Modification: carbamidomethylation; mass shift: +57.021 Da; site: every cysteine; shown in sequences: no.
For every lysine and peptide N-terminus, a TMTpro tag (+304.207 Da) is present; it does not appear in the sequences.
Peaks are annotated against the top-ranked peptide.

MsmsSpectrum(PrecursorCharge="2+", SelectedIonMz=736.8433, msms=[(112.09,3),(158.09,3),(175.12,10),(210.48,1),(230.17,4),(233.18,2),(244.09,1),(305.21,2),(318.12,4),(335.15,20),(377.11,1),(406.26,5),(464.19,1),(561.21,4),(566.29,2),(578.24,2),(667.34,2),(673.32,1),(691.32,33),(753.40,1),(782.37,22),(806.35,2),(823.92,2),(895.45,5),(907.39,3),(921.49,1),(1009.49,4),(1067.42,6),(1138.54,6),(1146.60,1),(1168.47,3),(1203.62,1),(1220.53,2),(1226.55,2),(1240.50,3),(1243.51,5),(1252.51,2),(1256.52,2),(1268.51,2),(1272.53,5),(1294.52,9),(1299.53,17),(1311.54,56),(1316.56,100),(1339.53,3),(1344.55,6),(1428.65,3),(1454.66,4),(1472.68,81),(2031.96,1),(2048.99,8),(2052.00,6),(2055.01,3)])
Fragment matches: 175.12 [y(1) +R], 335.15 [y(2) +C], 464.19 [y(3) +E], 578.24 [y(4) +N], 691.32 [y(5) +I], 806.35 [y(6) +D], 907.39 [y(7) +T], 1067.42 [y(8) +C], 406.26 [b(1) +T], 566.29 [b(2) +C], 667.34 [b(3) +T], 782.37 [b(4) +D], 895.45 [b(5) +I], 1009.49 [b(6) +N], 1138.54 [b(7) +E], 158.09 [y(1)-NH3], 318.12 [y(2)-NH3], 561.21 [y(4)-NH3], 1472.68 [parent], 377.11 [internal-CTD], 112.09 [immonium R-NH3], 305.21 [cleaved tag]
Best match: TCTDINECR (0.99)
Mods: only the fixed ones
Formula: C51[13C]7H98N16[15N]2O22S2
Error: +0.0 ppm
Matched intensity: 46%
Species: Python bivittatus
Measured neutral mass: 1471.672 Da

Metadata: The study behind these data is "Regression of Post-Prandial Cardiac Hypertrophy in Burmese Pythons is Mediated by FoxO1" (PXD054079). The sample derives from Python bivittatus. Conditions of this sample: material: heart ventricle tissue; mixed: pooled feeding timepoints (TMT multiplex). The protease here was trypsin. Mass spectrometer used: Q Exactive HF-X. Fragment peaks have been charge-reduced to 1+ wherever their charge could be determined.